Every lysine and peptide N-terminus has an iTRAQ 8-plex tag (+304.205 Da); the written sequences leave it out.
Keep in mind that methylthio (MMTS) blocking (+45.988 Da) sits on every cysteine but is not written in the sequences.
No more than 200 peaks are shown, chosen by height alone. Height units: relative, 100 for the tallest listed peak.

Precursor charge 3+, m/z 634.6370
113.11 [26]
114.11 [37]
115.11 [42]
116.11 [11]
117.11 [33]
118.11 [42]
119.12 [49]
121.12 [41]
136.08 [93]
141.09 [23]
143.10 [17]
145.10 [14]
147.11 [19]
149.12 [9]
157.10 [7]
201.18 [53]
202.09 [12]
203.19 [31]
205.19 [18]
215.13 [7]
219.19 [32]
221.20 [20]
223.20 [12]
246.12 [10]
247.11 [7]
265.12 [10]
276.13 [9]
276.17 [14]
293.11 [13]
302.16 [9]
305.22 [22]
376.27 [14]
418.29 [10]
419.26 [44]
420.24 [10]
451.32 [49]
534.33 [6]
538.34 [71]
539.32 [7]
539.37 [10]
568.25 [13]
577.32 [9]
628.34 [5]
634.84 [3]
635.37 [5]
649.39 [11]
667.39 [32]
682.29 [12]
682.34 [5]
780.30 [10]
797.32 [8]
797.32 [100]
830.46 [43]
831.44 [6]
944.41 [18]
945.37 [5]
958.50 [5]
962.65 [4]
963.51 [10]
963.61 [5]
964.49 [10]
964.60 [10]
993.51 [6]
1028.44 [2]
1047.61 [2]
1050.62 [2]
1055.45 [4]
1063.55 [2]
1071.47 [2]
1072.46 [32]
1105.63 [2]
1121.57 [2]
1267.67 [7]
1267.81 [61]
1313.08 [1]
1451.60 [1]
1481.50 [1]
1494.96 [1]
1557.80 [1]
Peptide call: NCNDFQYESK
Reliability: high, 99%
Mods: only the fixed ones; Molecular formula: C67[13C]14H124N20[15N]2O26S2; Monoisotopic mass: 1900.8909 Da; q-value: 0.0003; From protein: 14-3-3 protein eta (YWHAH, Q04917); Protein's organism: Homo sapiens; Order not shown by the fragments: none
Interpreted peaks: tag reporter = 113.11, tag reporter = 114.11, tag reporter = 115.11, tag reporter = 116.11, tag reporter = 117.11, tag reporter = 118.11, tag reporter = 119.12, tag reporter = 121.12, imm(Y) = 136.08, internal YE-CO = 265.12, internal YE = 293.11, tag ion = 305.22, b1 = 419.26, y1 = 451.32, y2 = 538.34, b2 = 568.25, y3-H2O = 649.39, y3 = 667.39, b3 = 682.29, b4-NH3 = 780.30, b4 = 797.32, y4 = 830.46, b5 = 944.41, y5 = 958.50, b6 = 1072.46, b9 = 1451.60

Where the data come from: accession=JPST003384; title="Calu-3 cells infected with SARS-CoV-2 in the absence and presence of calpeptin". The biological source of the sample is Homo sapiens. Conditions of this sample: strain: Calu-3; material: cells. Proteolytic enzyme: trypsin. MS used: TripleTOF 5600.